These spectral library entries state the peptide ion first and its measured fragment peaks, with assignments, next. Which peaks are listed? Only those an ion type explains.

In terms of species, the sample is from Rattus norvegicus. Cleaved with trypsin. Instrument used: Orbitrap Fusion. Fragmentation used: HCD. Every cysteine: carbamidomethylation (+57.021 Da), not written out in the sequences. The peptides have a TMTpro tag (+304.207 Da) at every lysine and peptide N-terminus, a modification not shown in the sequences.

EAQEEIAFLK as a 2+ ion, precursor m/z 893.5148
BEGIN PEAKS
120.0807 : 13.7 "immonium F"
305.2143 : 41.3 "tag ion"
406.2616 : 14.3 "a1"
434.2566 : 59.1 "b1"
451.3195 : 100.0 "y1"
458.1874 : 5.5 "int. AQEE"
477.2989 : 5.7 "a2"
505.2940 : 26.2 "b2"
564.4034 : 50.0 "y2"
605.3574 : 5.1 "a3"
633.3521 : 28.5 "b3"
711.4715 : 36.9 "y3"
762.3944 : 34.6 "b4"
782.5083 : 43.5 "y4"
863.4418 : 12.7 "a5"
891.4368 : 76.6 "b5"
895.5920 : 13.7 "y5"
976.5255 : 14.1 "a6"
1004.5203 : 48.2 "b6"
1024.6332 : 8.5 "y6"
1075.5574 : 50.0 "b7"
1153.6764 : 6.7 "y7"
1194.6296 : 6.6 "a8"
1222.6256 : 22.6 "b8"
1335.7081 : 14.8 "b9"
1352.7708 : 7.0 "y9"
END PEAKS
Conf.: 0.99

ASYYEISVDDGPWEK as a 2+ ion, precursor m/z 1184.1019
BEGIN PEAKS
305.2140 : 51.0 "tag ion"
348.2563 : 21.9 "a1"
376.2512 : 63.3 "b1"
413.1812 : 5.7 "int. PWE"
435.2889 : 6.5 "a2"
451.3194 : 100.0 "y1"
463.2829 : 45.6 "b2"
543.2091 : 3.9 "int. SYYE"
562.3514 : 6.0 "y2-H2O"
580.3619 : 29.4 "y2"
598.3512 : 24.3 "a3"
608.3353 : 9.4 "b3-H2O"
626.3457 : 51.6 "b3"
761.4139 : 20.2 "a4"
766.4401 : 4.5 "y3"
789.4089 : 39.7 "b4"
863.4935 : 24.6 "y4"
890.4569 : 13.9 "a5"
902.5069 : 5.3 "y5-H2O"
918.4509 : 84.3 "b5"
920.5148 : 79.4 "y5"
1003.5426 : 5.3 "a6"
1031.5343 : 34.1 "b6"
1035.5408 : 17.8 "y6"
1100.5558 : 13.8 "b7-H2O"
1118.5651 : 20.7 "b7"
1150.5664 : 15.3 "y7"
1199.6155 : 6.6 "b8-H2O"
1249.6351 : 6.3 "y8"
1332.6621 : 13.2 "b9"
1336.6652 : 12.0 "y9"
1447.6906 : 15.9 "b10"
1449.7498 : 4.1 "y10"
1504.7087 : 4.9 "b11"
END PEAKS
Conf.: 0.99

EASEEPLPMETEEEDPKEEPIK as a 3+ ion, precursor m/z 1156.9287
BEGIN PEAKS
201.1053 : 7.8 "int. PM-CO"
229.1004 : 8.4 "int. PM"
241.0816 : 3.8 "int. EE-H2O"
259.0921 : 4.4 "int. EE"
305.2142 : 22.4 "tag ion"
358.1428 : 15.9 "int. PME"
406.2616 : 9.5 "a1"
434.2566 : 48.9 "b1"
451.3195 : 60.7 "y1"
459.1913 : 5.4 "int. PMET"
477.2992 : 6.5 "a2"
505.2938 : 23.2 "b2"
564.3310 : 4.2 "a3"
564.4042 : 4.6 "y2"
574.3151 : 4.6 "b3-H2O"
592.3256 : 20.3 "b3"
659.4045 : 6.1 "int. PKE"
661.4561 : 74.9 "y3"
693.3729 : 10.0 "a4"
703.3563 : 4.0 "b4-H2O"
721.3680 : 39.7 "b4"
724.9514 : 100.0 "y7++"
772.4875 : 9.6 "y4-H2O"
782.4629 : 4.8 "y8++"
782.9672 : 5.6 "y8++ isotope"
788.4462 : 15.9 "int. PKEE"
790.4985 : 11.1 "y4"
822.4149 : 15.6 "a5"
832.4000 : 4.1 "b5-H2O"
850.4103 : 77.2 "b5"
919.5414 : 8.1 "y5"
947.4631 : 23.4 "b6"
998.5815 : 8.0 "int. PKEEPI"
1032.5522 : 15.0 "a7"
1060.5470 : 47.8 "b7"
1448.8933 : 13.2 "y7"
1449.8966 : 13.7 "y7 isotope"
END PEAKS
Conf.: 0.99

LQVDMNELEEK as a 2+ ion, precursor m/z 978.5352
BEGIN PEAKS
305.2144 : 88.4 "tag ion"
390.3036 : 49.9 "a1"
418.2986 : 100.0 "b1"
451.3199 : 95.0 "y1"
518.3618 : 9.4 "a2"
546.3571 : 74.5 "b2"
562.3518 : 9.1 "y2-H2O"
580.3626 : 46.3 "y2"
617.4298 : 11.4 "a3"
645.4246 : 26.6 "b3"
709.4053 : 27.0 "y3"
760.4516 : 62.2 "b4"
822.4894 : 27.0 "y4"
863.4967 : 9.3 "a5"
891.4933 : 17.0 "b5"
933.5250 : 7.4 "y5-H2O"
951.5290 : 8.8 "y5"
970.0234 : 12.5 "precursor-NH3++"
1005.5359 : 14.7 "b6"
1065.5750 : 13.8 "y6"
1106.5851 : 10.6 "a7"
1134.5770 : 25.1 "b7"
1196.6144 : 25.0 "y7"
1247.6608 : 12.6 "b8"
1311.6401 : 20.2 "y8"
1376.7074 : 11.8 "b9"
1410.7074 : 9.1 "y9"
END PEAKS
Conf.: 0.99

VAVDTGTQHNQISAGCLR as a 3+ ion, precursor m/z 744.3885
BEGIN PEAKS
158.0923 : 12.3 "y1-NH3"
159.0763 : 8.8 "int. TG"
175.1189 : 43.9 "y1"
243.1087 : 10.1 "int. NQ"
252.1089 : 24.1 "int. HN"
271.1763 : 13.2 "y2-NH3"
288.2031 : 7.0 "y2"
305.2143 : 17.9 "tag ion"
376.2878 : 20.1 "a1"
380.1676 : 14.2 "int. QHN"
404.2828 : 63.8 "b1"
431.2066 : 7.3 "y3-NH3"
448.2325 : 6.9 "y3"
475.3198 : 63.9 "b2"
488.2284 : 8.8 "y4-NH3"
505.2549 : 25.8 "y4"
569.7745 : 7.3 "y10-NH3++"
574.3882 : 52.9 "b3"
576.2919 : 27.5 "y5"
578.2878 : 20.8 "y10++"
607.3282 : 16.2 "b9++"
633.3112 : 7.9 "y11-H2O++"
646.2971 : 9.1 "y6-NH3"
663.3238 : 100.0 "y6"
664.3506 : 16.8 "b10++"
689.4149 : 82.5 "b4"
728.3792 : 16.1 "b11++"
738.7155 : 8.0 "precursor-NH3+++"
776.4078 : 60.5 "y7"
790.4629 : 16.6 "b5"
847.4841 : 22.8 "b6"
886.4557 : 6.5 "y8-H2O"
887.4412 : 15.2 "y8-NH3"
904.4661 : 54.4 "y8"
920.5367 : 7.8 "a7"
930.5211 : 15.0 "b7-H2O"
948.5319 : 22.6 "b7"
1001.4841 : 14.1 "y9-NH3"
1018.5087 : 92.5 "y9"
1048.5953 : 6.6 "a8"
1058.5801 : 9.9 "b8-H2O"
1076.5896 : 28.5 "b8"
1138.5436 : 6.9 "y10-NH3"
1155.5681 : 36.2 "y10"
1283.6246 : 6.8 "y11"
1542.7426 : 7.0 "y14"
END PEAKS
Conf.: 0.99